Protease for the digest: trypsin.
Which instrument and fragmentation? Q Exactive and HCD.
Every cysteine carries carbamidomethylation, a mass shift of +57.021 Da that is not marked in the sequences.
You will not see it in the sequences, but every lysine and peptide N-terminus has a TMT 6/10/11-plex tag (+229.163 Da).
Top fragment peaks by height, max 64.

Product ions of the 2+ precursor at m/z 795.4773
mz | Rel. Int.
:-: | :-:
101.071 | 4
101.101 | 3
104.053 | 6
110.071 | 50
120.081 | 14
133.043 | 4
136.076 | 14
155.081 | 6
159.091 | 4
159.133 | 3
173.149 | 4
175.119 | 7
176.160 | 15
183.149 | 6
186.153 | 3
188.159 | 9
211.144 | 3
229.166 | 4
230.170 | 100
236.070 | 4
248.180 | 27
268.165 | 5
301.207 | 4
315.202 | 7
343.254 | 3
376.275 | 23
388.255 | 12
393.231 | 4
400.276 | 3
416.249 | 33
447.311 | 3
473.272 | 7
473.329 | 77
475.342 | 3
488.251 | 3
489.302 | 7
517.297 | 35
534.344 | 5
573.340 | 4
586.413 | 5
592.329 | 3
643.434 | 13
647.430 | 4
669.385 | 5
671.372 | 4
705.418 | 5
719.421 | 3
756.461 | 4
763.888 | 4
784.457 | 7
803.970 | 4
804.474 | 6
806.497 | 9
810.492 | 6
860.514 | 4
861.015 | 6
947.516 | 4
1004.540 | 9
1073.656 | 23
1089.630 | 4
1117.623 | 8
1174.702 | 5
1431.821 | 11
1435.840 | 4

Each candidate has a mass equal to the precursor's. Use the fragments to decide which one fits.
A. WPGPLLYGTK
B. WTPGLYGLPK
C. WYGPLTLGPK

The answer is B.

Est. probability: 99%
Peaks accounted for: 230.17 is cleaved tag, 473.33 is y2, 517.30 is b2, 416.25 is b1, 376.28 is y1, 1073.66 is y8, 136.08 is imm. Y, 643.43 is y4, 388.26 is a1, 806.50 is y5, 1004.54 is b7, 1117.62 is b8, 489.30 is a2, 784.46 is b5, 155.08 is internal PG, 183.15 is internal LP-28, 268.17 is internal PGL, 1174.70 is y9, 586.41 is y3, 159.09 is imm. W, 671.37 is b4, 947.52 is b6, 756.46 is a5, 1089.63 is a8, 488.25 is internal PGLYG, 211.14 is internal LP